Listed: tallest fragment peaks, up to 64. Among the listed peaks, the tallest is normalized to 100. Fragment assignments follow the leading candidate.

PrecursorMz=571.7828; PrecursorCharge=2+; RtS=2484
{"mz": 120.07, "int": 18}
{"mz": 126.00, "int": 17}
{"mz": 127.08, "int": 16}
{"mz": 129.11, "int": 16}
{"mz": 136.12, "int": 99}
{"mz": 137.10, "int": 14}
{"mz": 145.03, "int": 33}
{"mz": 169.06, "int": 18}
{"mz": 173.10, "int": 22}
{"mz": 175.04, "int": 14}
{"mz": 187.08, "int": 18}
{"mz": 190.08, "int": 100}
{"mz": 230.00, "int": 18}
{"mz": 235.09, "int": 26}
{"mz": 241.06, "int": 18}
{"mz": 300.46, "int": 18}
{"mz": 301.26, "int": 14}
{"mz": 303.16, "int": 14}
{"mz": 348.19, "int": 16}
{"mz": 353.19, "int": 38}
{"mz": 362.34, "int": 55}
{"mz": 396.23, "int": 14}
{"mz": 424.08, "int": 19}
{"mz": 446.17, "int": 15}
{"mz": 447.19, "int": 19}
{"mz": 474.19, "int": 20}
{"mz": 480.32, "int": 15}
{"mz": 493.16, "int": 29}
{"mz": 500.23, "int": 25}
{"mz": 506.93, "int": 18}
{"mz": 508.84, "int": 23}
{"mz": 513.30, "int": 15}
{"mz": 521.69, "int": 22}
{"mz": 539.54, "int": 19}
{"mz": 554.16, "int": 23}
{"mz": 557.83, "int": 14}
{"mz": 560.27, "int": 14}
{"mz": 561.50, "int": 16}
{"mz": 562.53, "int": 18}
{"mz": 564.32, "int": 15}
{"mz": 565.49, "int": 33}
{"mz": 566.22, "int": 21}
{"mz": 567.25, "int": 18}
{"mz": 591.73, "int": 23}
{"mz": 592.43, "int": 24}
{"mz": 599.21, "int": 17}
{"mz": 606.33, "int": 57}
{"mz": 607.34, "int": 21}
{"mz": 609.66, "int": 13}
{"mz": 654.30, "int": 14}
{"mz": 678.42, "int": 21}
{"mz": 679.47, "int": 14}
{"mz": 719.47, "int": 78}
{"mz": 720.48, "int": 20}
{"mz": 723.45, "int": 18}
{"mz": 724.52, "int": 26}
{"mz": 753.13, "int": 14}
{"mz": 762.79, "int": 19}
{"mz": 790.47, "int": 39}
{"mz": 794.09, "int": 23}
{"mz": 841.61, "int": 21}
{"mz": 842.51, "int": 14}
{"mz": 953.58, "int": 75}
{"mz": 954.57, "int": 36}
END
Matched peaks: 362.34 (y4), 493.16 (y5 +M), 606.33 (y6 +I), 719.47 (y7 +I), 790.47 (y8 +A), 953.58 (y9 +Y), 190.08 (b1 +[Acetyl]-M[Oxidation]), 353.19 (b2 +Y), 424.08 (b3 +A), 129.11 (y1-18), 396.23 (a3), 136.12 (immonium Y), 607.34 (y6+i), 720.48 (y7+i), 954.57 (y9+i)
Best hit: [Acetyl]-M[Oxidation]YAIIMTGGK (confidence 99%)
Elemental formula: C50H83N11O15S2
Calculated monoisotopic mass: 1141.5512 Da
Precursor mass error: -0.1 ppm
From protein: Large ribosomal subunit protein bL21 (rplU, B8I176)
Protein positions: 1-10
Protein's organism: Ruminiclostridium cellulolyticum
Residues the ladder does not order: T7-K10

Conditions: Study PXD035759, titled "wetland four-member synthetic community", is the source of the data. Sample details: organism: Ruminiclostridium cellulolyticum + Desulfovibrio vulgaris + Methanospirillum hungatei + Methanosaeta concilii; strain: H10 + Hildenborough + JF-1 + GP6; material: cells (quad-culture cell pellet); medium: modified VM medium with 10 g/L cellulose. Peptides were produced with trypsin as the protease. Instrument and fragmentation method: LTQ Orbitrap Elite, HCD. Fragment tolerance: 0.5 m/z.